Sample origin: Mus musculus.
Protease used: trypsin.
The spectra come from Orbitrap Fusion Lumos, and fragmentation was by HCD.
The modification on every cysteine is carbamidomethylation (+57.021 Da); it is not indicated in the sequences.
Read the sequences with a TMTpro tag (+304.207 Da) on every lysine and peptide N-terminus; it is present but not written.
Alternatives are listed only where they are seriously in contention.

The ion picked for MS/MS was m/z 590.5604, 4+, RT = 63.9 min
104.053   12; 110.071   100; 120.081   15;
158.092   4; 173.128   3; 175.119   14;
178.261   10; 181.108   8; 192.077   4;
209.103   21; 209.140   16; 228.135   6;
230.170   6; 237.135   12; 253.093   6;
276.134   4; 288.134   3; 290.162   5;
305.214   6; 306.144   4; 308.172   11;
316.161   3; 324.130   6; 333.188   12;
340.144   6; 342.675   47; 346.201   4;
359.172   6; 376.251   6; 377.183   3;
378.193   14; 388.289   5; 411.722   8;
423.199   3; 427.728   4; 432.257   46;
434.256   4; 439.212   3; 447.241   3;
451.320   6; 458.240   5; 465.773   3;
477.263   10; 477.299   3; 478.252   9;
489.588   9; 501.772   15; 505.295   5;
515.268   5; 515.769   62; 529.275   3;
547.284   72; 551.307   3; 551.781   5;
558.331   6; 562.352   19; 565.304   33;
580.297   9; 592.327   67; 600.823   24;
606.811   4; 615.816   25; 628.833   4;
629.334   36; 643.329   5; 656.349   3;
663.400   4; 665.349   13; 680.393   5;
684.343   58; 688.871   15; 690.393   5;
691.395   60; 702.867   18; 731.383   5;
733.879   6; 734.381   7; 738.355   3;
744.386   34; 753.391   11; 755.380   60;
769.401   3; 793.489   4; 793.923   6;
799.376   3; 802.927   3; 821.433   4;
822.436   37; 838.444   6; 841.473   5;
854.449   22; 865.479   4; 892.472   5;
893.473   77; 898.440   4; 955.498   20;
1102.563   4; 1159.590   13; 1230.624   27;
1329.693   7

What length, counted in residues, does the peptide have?
Residue count: 20.

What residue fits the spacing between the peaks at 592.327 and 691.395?
They sit 99.068 apart, and that matches valine (V) (residue mass 99.068).

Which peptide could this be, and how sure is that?
1. ATDVMAHVAGFTVAHDVSAR, 99%

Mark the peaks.
110.071: immonium H, 893.473: b6, 547.284: y5, 592.327: b3, 515.769: b7++, 755.380: y7, 691.395: b4, 684.343: y6, 342.675: y6++, 432.257: y4, 822.436: b5, 629.334: b10++, 744.386: b12-H2O++, 565.304: b8++, 1230.624: y12, 615.816: y12++, 600.823: b9++, 854.449: y8, 209.103: internal AH, 955.498: y9, 702.867: b11++, 209.140: internal HV-CO, 120.081: immonium F, 378.193: y7++, 175.119: y1, 1159.590: y11, 665.349: y13++, 104.053: immonium M, 237.135: internal HV, 333.188: y3, 753.391: b12++, 308.172: internal AHV, 489.588: y14+++, 580.297: y11++, 478.252: y9++, 181.108: internal AH-CO, 1329.693: y13, 734.381: y14++ iso1, 838.444: b14++, 376.251: b1, 793.923: b13-H2O++, 324.130: internal AHD, 253.093: internal HD, 733.879: y14++, 228.135: internal VAG, 305.214: intact tag, 340.144: internal MAH, 643.329: b16+++, 551.781: y10++, 427.728: y8++, 1102.563: y10, 306.144: internal GFT, 663.400: a4, 865.479: a6, 606.811: y12-H2O++, 158.092: y1-NH3, 276.134: internal AGF, 377.183: internal AGFT, 477.299: b2, 769.401: y15++, 802.927: b13++, 288.134: internal GFT-H2O, 656.349: y13-H2O++, 738.355: y7-NH3, 316.161: y3-NH3, 529.275: y5-H2O, 423.199: internal VAHD, 439.212: internal VMAH

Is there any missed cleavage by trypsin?
None present.